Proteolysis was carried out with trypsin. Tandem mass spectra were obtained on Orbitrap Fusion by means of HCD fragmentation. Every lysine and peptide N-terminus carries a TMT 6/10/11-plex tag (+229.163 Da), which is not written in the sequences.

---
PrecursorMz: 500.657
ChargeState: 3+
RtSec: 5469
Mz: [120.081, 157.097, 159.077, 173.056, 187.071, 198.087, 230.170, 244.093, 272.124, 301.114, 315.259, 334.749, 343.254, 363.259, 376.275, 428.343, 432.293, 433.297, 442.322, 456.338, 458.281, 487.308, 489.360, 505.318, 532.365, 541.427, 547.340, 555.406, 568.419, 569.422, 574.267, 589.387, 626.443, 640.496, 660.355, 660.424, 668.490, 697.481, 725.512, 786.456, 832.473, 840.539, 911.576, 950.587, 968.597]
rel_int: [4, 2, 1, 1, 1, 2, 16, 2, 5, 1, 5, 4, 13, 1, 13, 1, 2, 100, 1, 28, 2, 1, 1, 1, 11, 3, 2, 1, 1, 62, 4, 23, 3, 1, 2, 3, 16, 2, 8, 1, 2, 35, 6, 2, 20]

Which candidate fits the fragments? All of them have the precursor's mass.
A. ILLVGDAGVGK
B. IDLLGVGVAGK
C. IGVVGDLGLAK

Final answer: A, ILLVGDAGVGK. The number of matched b and y ions is 14 for A, 6 for B and 2 for C.

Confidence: 0.99
Peak assignments:
433.30 y2
569.42 b3
840.54 b6
456.34 b2
589.39 y4
968.60 b8
230.17 intact tag
668.49 b4
343.25 b1
376.28 y1
532.37 y3
725.51 b5
911.58 b7
272.12 internal VGD
315.26 a1
660.42 y5
541.43 a3
244.09 internal GDA
157.10 internal VG
832.47 y7
950.59 b8-H2O
173.06 internal GD
301.11 internal GDAG
428.34 a2
187.07 internal DA
640.50 a4
159.08 internal DA-CO